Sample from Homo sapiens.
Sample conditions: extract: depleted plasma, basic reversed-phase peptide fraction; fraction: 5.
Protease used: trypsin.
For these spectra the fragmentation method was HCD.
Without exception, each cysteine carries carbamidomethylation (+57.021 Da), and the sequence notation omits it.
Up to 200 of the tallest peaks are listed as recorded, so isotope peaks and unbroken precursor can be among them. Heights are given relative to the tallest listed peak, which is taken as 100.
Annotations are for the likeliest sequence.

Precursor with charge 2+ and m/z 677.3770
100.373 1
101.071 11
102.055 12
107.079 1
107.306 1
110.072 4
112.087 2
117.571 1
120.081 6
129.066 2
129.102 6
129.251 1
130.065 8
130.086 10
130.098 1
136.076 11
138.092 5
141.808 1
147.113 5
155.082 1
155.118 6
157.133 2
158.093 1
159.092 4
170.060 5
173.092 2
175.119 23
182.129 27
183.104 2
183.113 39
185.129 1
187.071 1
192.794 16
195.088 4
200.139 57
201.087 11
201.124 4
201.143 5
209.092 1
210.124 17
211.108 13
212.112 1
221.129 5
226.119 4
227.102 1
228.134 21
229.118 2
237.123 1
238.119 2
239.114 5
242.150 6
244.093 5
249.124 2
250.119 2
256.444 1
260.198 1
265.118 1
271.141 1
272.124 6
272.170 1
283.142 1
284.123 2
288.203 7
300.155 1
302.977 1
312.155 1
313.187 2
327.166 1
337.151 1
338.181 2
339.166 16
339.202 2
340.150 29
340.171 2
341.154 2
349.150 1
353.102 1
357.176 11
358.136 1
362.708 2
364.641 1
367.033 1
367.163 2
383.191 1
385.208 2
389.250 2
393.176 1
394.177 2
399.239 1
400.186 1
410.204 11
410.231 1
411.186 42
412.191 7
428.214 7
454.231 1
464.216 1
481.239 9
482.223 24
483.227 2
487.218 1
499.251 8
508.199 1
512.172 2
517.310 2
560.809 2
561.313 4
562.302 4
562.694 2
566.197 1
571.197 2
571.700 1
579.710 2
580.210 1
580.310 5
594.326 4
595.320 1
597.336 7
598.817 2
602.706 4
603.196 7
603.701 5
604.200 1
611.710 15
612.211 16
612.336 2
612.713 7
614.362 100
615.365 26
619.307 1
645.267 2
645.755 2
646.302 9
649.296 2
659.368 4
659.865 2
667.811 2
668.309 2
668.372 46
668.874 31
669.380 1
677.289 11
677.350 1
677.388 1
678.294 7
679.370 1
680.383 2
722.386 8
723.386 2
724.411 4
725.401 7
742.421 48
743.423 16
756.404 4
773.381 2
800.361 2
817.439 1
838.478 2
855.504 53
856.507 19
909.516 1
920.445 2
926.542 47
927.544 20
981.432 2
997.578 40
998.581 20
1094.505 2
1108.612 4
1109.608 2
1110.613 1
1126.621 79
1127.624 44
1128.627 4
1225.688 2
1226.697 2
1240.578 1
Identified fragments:
175.119 → y1
288.203 → y2
389.250 → y3
517.310 → y4
614.362 → y5
742.421 → y6
855.504 → y7
926.542 → y8
997.578 → y9
1126.621 → y10
1225.688 → y11
228.134 → b2
357.176 → b3
428.214 → b4
499.251 → b5
612.336 → b6
158.093 → y1-17
597.336 → y5-17
724.411 → y6-18
725.401 → y6-17
362.708 → y6-18^2
838.478 → y7-17
909.516 → y8-17
1108.612 → y10-18
210.124 → b2-18
211.108 → b2-17
339.166 → b3-18
340.150 → b3-17
410.204 → b4-18
411.186 → b4-17
481.239 → b5-18
482.223 → b5-17
594.326 → b6-18
722.386 → b7-18
101.071 → a1
200.139 → a2
668.372 → precursor-18^2
157.133 → int AL-28
173.092 → int EA-28
185.129 → int AL
201.087 → int EA
201.124 → int VE-28
226.119 → int QP
229.118 → int VE
242.150 → int LQ
272.124 → int EAA
300.155 → int VEA
313.187 → int ALQ
327.166 → int PQT
339.202 → int LQP
385.208 → int EAAL
102.055 → immonium E
112.087 → immonium R-17
201.143 → a2 13C
212.112 → b2-17 13C
340.171 → b3-18 13C
341.154 → b3-17 13C
412.191 → b4-17 13C
483.227 → b5-17 13C
615.365 → y5 13C
668.874 → precursor-18^2 13C
669.380 → precursor-18^2 13C2
723.386 → b7-18 13C
743.423 → y6 13C
856.507 → y7 13C
927.544 → y8 13C
998.581 → y9 13C
1109.608 → y10-18 13C
1110.613 → y10-18 13C2
1127.624 → y10 13C
1128.627 → y10 13C2
1226.697 → y11 13C
First choice: QVEAALQPQTLR
Confidence: almost certain, 99%
Elemental formula: C58H100N18O19; Calculated mass: 1352.7412 Da; Error: -1.3 ppm; Explained intensity: 73%